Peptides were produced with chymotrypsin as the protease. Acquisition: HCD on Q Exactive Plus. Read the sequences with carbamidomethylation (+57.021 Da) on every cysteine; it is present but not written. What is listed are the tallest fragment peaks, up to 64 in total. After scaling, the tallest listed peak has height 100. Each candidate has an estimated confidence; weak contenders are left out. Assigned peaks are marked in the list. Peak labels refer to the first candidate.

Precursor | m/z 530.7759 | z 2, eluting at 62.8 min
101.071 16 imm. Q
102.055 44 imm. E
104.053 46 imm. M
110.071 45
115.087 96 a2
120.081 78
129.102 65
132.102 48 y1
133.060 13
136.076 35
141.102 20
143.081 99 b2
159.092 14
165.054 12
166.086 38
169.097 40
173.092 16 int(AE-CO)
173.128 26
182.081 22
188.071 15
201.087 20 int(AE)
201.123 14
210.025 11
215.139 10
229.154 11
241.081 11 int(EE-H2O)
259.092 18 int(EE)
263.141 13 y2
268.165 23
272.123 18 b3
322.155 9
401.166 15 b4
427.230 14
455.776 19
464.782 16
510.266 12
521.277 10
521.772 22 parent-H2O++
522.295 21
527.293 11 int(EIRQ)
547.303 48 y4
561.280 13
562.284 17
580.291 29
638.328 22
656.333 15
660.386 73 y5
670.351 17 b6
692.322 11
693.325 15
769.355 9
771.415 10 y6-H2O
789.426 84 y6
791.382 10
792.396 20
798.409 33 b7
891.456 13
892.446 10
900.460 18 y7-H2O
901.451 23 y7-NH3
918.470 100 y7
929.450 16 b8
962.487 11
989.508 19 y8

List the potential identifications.
AAEEIRQML (0.99)